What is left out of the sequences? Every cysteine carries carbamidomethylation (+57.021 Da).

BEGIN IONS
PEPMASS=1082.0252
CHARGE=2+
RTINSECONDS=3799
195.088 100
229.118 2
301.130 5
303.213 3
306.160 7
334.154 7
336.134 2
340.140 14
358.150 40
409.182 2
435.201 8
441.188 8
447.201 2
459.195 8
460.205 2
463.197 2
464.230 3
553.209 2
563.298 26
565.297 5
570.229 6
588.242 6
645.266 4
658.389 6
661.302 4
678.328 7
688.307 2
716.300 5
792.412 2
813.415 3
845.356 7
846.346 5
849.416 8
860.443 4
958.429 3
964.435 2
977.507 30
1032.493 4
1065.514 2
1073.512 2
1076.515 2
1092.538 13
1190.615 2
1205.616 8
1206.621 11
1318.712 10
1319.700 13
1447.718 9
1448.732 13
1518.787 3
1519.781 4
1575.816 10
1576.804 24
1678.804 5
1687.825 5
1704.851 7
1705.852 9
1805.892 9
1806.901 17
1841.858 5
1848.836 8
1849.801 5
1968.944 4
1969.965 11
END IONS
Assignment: GHYTEGAELIDSVLDVCR[Deamidated]K
P(correct): 0.75
Close rivals: another sequence or form, probability 0.25
Measured neutral mass: 2162.036 Da
Matched peaks: b2 = 195.088 | b3 = 358.150 | y8 = 977.507 | y4 = 563.298 | y16 13C = 1806.901 | b3-H2O = 340.140 | y9 = 1092.538 | y10 13C = 1206.621 | y11 = 1318.712 | y14 = 1575.816 | y15 13C = 1705.852 | y16 = 1805.892 | b4 = 459.195 | y10 = 1205.616 | b4-H2O = 441.188 | b8 = 845.356 | y5 = 678.328 | y15 = 1704.851 | b5-H2O = 570.229 | b5 = 588.242 | internal-HY = 301.130 | b7 = 716.300 | y15-NH3 = 1687.825 | b17-H2O = 1841.858 | y5-NH3 = 661.302 | b6 = 645.266 | y13 13C = 1519.781 | y17 = 1968.944 | b9 = 958.429 | y13 = 1518.787 | y3 = 464.230 | a7 = 688.307 | precursor-NH3++ = 1073.512 | internal-ID = 229.118 | y3-NH3 = 447.201

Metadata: The sample is from Leishmania mexicana MHOM/GT/2001/U1103. The sample: strain: MHOM/GT/2001/U1103 Cas9 T7; material: flagellar skeletons (axonemes) of promastigotes; genotype: parental (Cas9 T7); extract: detergent- and salt-insoluble flagellar skeleton fraction. The protease used was trypsin. How were the spectra acquired? On Q Exactive, using HCD.